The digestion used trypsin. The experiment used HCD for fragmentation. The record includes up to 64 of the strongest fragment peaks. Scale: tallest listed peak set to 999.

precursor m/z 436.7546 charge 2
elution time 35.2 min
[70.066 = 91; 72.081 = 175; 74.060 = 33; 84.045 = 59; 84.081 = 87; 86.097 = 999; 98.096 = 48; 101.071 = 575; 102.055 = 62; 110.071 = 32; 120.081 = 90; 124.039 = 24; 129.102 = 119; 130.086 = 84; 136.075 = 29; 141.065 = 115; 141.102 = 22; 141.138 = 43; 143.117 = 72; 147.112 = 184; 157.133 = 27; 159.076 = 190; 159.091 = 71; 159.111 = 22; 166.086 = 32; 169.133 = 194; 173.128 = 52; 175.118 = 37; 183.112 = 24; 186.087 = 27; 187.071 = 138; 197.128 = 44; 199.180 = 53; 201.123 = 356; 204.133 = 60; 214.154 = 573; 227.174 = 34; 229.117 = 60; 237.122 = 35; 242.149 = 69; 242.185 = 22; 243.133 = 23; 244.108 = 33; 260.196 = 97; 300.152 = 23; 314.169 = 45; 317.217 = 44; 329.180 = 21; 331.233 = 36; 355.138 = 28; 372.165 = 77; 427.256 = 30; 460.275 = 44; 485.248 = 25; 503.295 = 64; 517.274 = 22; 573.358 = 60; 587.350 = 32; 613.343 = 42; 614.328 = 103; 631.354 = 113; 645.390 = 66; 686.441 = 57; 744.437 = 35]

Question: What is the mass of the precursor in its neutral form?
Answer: M = (m/z − 1.00728) × 2 = 871.495 Da.

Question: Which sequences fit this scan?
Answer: [Carbamidomethyl]-AIQGWLK [very likely]

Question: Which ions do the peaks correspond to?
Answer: [(147.11, "y1"), (260.20, "y2"), (503.30, "y4"), (631.35, "y5"), (744.44, "y6"), (242.15, "b2"), (129.10, "y1-H2O"), (130.09, "y1-NH3"), (242.19, "y2-H2O"), (614.33, "y5-NH3"), (101.07, "a1"), (214.15, "a2"), (186.09, "QG internal"), (244.11, "GW internal"), (372.17, "QGW internal"), (485.25, "IQGW internal"), (84.05, "Imm-Q-NH3"), (84.08, "Imm-K-NH3"), (86.10, "Imm-L/I"), (159.09, "Imm-W")]

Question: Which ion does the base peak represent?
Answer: The peak at m/z 86.097 comes from Imm-L/I, that is, the immonium ion of leucine or isoleucine.

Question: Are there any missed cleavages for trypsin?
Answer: No site was missed.

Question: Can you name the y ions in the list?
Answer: y1, y2, y4, y5 and y6.

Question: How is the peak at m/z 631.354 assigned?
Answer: The ion y5 accounts for m/z 631.354: the last 5 residues (QGWLK), charge 1+.